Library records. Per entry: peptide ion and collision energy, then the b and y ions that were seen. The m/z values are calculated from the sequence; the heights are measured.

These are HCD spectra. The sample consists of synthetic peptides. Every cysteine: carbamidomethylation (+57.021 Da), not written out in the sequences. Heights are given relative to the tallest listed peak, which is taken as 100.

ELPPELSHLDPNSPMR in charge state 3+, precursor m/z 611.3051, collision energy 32
<pre>
175.1190 7% "y1"
243.1339 11% "b2"
340.1867 4% "b3"
351.1736 23% "y6 2+"
403.2122 7% "y3"
408.6871 2% "y7 2+"
437.2395 5% "b4"
490.2442 8% "y4"
533.7585 5% "y9 2+"
566.2820 3% "b5"
577.2746 5% "y10 2+"
604.2872 7% "y5"
633.8166 7% "y11 2+"
698.3379 5% "y12 2+"
701.3399 100% "y6"
746.8643 58% "y13 2+"
795.3907 55% "y14 2+"
816.3669 21% "y7"
929.4509 8% "y8"
1066.5099 5% "y9"
1153.5419 4% "y10"
1266.6260 1% "y11"
</pre>

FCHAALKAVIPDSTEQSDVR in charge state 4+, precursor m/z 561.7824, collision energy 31
<pre>
175.1190 23% "y1"
274.1874 100% "y2"
302.6561 5% "y5 2+"
308.1064 7% "b2"
389.2143 16% "y3"
403.5585 2% "b11 3+"
414.7129 3% "b7 2+"
445.1653 7% "b3"
450.2314 9% "b8 2+"
461.2173 2% "y8 2+"
476.2463 59% "y4"
499.7657 22% "b9 2+"
516.2024 8% "b4"
556.3077 47% "b10 2+"
567.2571 2% "y10 2+"
604.3049 93% "y5"
662.3475 19% "b12 2+"
673.3333 5% "y12 2+"
700.3235 27% "b6"
705.8635 7% "b13 2+"
733.3475 43% "y6"
820.9087 2% "b15 2+"
828.4185 5% "b7"
834.3952 9% "y7"
899.4556 6% "b8"
921.4272 3% "y8"
998.5240 10% "b9"
1111.6082 20% "b10"
</pre>

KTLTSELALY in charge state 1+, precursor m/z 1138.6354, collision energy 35
<pre>
182.0812 7% "y1"
230.1499 12% "b2"
295.1652 7% "y2"
343.2340 22% "b3"
444.2816 22% "b4"
531.3137 23% "b5"
660.3563 58% "b6"
773.4404 67% "b7"
844.4775 100% "b8"
957.5615 59% "b9"
</pre>

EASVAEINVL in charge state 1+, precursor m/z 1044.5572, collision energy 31
<pre>
132.1019 17% "y1"
201.0870 100% "b2"
231.1703 6% "y2"
288.1190 39% "b3"
345.2133 6% "y3"
387.1874 65% "b4"
458.2245 63% "b5"
458.2973 6% "y4"
587.2672 96% "b6"
700.3512 39% "b7"
814.3941 22% "b8"
844.4775 6% "y8"
913.4625 41% "b9"
</pre>

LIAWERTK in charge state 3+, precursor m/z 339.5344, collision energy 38
<pre>
147.1128 33% "y1"
227.1754 4% "b2"
248.1605 14% "y2"
360.1954 6% "y5 2+"
404.2616 37% "y3"
533.3042 100% "y4"
719.3835 61% "y5"
790.4206 35% "y6"
</pre>